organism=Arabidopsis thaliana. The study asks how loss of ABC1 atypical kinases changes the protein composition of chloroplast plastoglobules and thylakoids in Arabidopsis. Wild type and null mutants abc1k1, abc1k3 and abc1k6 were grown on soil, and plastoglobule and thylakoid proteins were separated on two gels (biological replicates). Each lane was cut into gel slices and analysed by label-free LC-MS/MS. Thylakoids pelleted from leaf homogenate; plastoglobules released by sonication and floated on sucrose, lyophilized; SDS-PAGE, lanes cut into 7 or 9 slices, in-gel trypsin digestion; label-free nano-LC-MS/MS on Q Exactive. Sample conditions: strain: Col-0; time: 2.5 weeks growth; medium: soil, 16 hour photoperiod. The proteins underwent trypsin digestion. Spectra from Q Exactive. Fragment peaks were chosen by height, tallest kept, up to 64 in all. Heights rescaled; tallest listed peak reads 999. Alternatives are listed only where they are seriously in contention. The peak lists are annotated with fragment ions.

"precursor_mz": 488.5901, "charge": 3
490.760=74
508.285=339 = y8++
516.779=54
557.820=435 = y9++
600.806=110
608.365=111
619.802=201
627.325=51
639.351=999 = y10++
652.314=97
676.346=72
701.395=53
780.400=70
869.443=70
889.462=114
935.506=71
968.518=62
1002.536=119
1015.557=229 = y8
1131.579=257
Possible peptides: {"GEYVNERLNLEK": "high, 90%"}
Mods: none
Calculated mass: 1462.7416 Da
Precursor error: +4.7 ppm
Matched intensity: 56%
Backbone bonds with an ion: 3 of 11
Protein match: NADH dehydrogenase [ubiquinone] flavoprotein 1, mitochondrial (At5g08530, Q9FNN5)
Residues: 183-194
Measured neutral mass: 1462.748 Da
Order not fixed by the main ion series: G1-E2, N5-K12